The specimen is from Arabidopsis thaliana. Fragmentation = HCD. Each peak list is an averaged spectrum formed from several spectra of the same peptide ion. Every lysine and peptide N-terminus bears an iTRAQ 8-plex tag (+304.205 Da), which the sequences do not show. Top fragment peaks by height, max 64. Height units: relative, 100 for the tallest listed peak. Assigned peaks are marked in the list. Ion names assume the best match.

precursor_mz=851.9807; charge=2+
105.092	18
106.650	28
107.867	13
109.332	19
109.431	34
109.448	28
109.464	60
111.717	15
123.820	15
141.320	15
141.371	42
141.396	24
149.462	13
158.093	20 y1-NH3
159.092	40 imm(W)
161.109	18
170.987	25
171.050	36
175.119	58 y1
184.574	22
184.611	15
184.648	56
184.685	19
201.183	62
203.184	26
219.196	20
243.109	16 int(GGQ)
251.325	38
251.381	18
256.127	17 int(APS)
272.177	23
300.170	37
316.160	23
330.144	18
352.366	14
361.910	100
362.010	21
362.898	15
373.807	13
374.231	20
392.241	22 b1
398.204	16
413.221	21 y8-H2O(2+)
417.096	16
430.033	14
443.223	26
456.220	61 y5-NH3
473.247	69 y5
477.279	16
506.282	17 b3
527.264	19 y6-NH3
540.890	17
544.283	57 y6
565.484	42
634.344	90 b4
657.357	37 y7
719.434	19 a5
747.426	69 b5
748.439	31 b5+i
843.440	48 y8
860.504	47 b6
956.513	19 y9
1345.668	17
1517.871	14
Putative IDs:
#1 SGGQLIWIAPSGGR (confidence 99%)
Modified residues: only the fixed ones
Molecular formula: C69[13C]7H123N22[15N]O21
Share of listed intensity explained: 41%
Backbone bonds with an ion: 9 of 13
Protein: Glycerol-3-phosphate acyltransferase, chloroplastic (ATS1, Q43307)
Protein positions: 312-325
Protein's organism: Arabidopsis thaliana
Stretches of unproven order: P10-G13